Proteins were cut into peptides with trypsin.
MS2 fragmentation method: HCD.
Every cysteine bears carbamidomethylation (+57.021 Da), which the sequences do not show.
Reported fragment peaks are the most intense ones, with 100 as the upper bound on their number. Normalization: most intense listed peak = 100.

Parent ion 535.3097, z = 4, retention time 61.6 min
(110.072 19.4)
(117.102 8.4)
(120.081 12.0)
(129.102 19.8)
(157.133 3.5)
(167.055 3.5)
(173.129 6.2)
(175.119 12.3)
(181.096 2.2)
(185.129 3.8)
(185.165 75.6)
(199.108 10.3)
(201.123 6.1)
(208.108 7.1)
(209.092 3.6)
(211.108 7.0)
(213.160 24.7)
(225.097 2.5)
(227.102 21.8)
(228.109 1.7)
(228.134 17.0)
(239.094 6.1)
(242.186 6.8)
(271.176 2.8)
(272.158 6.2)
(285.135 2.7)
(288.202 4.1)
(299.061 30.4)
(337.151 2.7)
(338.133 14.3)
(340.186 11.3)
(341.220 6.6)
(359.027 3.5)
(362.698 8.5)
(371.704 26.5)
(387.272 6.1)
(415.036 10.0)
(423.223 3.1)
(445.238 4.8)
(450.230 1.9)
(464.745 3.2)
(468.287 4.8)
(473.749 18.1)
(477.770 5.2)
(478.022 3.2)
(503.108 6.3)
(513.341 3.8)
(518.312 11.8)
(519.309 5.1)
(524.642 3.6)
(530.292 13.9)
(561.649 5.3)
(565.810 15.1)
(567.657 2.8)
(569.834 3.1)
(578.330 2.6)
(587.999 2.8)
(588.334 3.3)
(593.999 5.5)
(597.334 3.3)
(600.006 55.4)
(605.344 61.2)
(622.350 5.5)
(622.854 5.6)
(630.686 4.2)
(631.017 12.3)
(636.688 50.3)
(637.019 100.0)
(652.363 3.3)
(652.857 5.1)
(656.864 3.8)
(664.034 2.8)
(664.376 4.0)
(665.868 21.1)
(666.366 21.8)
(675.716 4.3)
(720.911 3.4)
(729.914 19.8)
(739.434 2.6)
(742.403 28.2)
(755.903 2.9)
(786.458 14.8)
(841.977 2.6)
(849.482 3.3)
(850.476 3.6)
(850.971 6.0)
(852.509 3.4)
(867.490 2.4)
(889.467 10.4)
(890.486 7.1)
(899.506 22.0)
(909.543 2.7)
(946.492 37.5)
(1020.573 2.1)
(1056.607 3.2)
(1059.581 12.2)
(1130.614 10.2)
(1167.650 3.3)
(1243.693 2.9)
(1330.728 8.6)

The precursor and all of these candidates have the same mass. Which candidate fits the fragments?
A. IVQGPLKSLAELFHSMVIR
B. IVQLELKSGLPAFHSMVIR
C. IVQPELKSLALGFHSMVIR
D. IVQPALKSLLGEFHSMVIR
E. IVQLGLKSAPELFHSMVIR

Answer: C (IVQPELKSLALGFHSMVIR). The number of matched b and y ions is 14 for A, 14 for B, 29 for C, 16 for D and 14 for E.

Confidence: confident, 99%
Explained peaks: 110.072 (immonium H); 120.081 (immonium F); 157.133 (LA-CO internal); 173.129 (SL-CO internal); 175.119 (y1); 185.129 (LA internal); 185.165 (a2); 199.108 (PE-CO internal); 201.123 (SL internal); 209.092 (PE-H2O internal); 213.160 (b2); 225.097 (HS internal); 227.102 (PE internal); 228.134 (VQ internal); 242.186 (LK internal); 271.176 (y2-NH3); 272.158 (SLA internal); 285.135 (FH internal); 288.202 (y2); 340.186 (PEL internal); 341.220 (b3); 362.698 (y6-H2O++); 371.704 (y6++); 387.272 (y3); 445.238 (y7++); 464.745 (y8-H2O++); 473.749 (y8++); 518.312 (y4); 524.642 (y14+++); 530.292 (y9++); 565.810 (y10++); 567.657 (y15+++); 600.006 (y16+++); 605.344 (y5); 622.350 (y11++); 622.854 (y11++ iso1); 656.864 (y12-H2O++); 665.868 (y12++); 666.366 (y12++ iso1); 675.716 (y18+++); 720.911 (y13-H2O++); 729.914 (y13++); 742.403 (y6); 786.458 (y14++); 841.977 (y15-H2O++); 850.971 (y15++); 889.467 (y7); 899.506 (y16++); 946.492 (y8); 1059.581 (y9); 1130.614 (y10); 1243.693 (y11); 1330.728 (y12)